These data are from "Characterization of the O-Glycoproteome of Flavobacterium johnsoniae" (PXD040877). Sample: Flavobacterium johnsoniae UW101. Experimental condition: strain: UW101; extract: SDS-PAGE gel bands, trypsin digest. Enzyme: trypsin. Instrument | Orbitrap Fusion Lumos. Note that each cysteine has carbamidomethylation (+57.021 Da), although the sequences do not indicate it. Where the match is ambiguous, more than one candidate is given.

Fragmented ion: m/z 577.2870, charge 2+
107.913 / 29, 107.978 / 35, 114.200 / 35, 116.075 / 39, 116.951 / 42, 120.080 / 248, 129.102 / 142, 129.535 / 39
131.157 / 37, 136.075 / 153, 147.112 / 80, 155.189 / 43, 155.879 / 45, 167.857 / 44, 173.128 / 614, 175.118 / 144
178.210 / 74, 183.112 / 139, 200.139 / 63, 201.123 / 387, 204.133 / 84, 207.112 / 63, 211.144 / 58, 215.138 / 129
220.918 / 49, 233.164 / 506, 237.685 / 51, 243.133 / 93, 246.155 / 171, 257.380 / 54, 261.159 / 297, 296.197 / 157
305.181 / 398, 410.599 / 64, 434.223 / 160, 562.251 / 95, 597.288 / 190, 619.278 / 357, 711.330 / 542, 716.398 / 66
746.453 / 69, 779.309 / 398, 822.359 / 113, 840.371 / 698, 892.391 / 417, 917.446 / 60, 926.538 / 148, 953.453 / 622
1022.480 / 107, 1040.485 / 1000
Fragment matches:
ion	m/z
y1 +K	147.112
y2 +G	204.133
y3 +T	305.181
y4 +E	434.223
y5 +Y	597.288
y6 +N	711.330
y7 +E	840.371
y8 +L	953.453
y9 +S	1040.485
b2 +IS	201.123
y1-H2O	129.102
y7-H2O	822.359
y9-H2O	1022.480
b2-H2O	183.112
b3-H2O	296.197
a2	173.128
LE-CO internal	215.138
LE internal	243.133
immonium Y	136.075
Best candidate: ISLENYETGK
How sure: 0.99
Calculated mass: 1152.5663 Da; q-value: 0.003; From protein: Copper-exporting ATPase (Fjoh_2536, A5FGV9); Species: Flavobacterium johnsoniae; Neutral mass: 1152.559 Da; Cleavage: one end was not made by the enzyme; Residues whose order the peaks leave open: none